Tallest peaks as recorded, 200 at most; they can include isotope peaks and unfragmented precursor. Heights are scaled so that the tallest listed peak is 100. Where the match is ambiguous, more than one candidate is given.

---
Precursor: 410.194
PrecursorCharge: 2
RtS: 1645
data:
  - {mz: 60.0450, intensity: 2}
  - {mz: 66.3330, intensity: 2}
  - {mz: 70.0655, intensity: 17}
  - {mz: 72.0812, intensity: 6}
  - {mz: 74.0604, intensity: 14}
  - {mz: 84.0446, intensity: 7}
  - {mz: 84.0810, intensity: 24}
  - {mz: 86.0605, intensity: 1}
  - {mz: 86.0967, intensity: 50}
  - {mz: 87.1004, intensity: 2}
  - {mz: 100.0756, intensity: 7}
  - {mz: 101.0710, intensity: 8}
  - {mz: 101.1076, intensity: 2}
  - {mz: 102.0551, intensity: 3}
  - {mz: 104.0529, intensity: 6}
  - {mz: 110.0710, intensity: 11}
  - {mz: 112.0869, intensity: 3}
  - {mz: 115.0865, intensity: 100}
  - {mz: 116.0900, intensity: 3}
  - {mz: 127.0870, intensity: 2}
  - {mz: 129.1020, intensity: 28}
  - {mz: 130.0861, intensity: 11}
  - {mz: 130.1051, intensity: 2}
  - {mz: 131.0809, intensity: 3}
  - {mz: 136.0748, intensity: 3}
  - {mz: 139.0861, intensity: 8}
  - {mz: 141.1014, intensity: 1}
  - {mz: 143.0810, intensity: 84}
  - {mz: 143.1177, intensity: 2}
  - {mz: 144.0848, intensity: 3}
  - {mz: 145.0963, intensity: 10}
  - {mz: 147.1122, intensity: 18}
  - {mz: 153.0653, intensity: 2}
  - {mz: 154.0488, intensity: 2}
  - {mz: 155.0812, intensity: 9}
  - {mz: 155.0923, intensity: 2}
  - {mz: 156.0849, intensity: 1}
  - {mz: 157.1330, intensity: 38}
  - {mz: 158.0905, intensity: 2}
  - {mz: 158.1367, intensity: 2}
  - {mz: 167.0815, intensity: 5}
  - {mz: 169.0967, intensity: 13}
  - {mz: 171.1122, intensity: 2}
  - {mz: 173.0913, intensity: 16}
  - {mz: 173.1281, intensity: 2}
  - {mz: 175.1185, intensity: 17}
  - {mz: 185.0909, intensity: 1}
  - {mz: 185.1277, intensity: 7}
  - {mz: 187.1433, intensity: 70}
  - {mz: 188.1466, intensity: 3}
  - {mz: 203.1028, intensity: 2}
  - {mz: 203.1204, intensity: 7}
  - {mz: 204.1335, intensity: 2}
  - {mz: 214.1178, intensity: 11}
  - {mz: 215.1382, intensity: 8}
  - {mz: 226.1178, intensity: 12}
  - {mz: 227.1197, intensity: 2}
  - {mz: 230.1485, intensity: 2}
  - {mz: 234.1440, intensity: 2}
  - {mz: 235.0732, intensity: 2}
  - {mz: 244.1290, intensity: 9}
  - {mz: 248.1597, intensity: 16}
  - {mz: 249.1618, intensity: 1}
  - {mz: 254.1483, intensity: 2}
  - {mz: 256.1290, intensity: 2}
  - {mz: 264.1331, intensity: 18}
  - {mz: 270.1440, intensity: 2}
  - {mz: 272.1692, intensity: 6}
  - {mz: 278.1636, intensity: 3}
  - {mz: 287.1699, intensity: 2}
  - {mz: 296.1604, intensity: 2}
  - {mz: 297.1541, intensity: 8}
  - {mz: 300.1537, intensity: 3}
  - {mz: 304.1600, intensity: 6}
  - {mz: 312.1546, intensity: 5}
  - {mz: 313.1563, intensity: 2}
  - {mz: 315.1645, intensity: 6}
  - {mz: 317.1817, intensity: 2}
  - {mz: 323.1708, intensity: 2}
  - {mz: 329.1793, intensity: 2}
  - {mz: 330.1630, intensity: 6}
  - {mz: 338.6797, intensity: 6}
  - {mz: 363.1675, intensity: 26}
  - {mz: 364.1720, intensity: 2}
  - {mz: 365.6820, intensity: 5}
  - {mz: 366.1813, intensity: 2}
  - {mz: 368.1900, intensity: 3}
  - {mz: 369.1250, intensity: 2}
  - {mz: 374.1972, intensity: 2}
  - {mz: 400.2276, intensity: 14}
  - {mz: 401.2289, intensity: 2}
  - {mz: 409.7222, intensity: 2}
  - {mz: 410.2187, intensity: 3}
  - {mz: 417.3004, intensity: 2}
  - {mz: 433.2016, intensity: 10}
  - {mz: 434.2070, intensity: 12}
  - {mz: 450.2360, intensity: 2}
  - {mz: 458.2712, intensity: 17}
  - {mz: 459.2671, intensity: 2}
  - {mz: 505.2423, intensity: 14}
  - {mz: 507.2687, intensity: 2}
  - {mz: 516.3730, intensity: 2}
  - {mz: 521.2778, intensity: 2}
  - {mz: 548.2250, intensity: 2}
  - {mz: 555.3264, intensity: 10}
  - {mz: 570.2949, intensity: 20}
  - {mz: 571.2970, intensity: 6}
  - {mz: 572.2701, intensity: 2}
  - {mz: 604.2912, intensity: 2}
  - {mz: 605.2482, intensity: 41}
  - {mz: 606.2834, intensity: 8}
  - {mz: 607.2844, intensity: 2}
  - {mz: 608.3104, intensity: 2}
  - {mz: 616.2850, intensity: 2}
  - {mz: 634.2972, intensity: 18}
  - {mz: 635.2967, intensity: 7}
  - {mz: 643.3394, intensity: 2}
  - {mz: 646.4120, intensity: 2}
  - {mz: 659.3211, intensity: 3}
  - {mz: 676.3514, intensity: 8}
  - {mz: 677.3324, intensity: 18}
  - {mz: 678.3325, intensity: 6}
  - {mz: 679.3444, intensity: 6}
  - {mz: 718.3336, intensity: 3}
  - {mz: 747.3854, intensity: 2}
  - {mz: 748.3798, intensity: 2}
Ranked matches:
#1 TLGDEER	0.99
Modifications: none; Elemental formula: C32H54N10O15; Share of listed intensity explained: 22%; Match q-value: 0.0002; Protein: AP-1 accessory protein LAA1 (LAA1, P39526); Protein's organism: Saccharomyces cerevisiae; Observed mass: 818.373 Da; Order taken from the database: none
Fragment annotation:
- 175.1185: y1
- 304.1600: y2
- 433.2016: y3
- 548.2250: y4
- 605.2482: y5
- 718.3336: y6
- 215.1382: b2
- 158.0905: y1-NH3
- 254.1483: b3-H2O
- 74.0604: a1
- 187.1433: a2
- 84.0446: imm E-H2O
- 86.0967: imm L/I
- 102.0551: imm E
- 112.0869: imm R-NH3
- 87.1004: imm L/I iso1
- 188.1466: a2 iso1

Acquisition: Source organism: Saccharomyces cerevisiae. Conditions of this sample: material: whole cell lysate, affinity pulldown eluate; medium: YPD; time: mid-exponential phase. The sample was digested using trypsin. Data were collected on Q Exactive.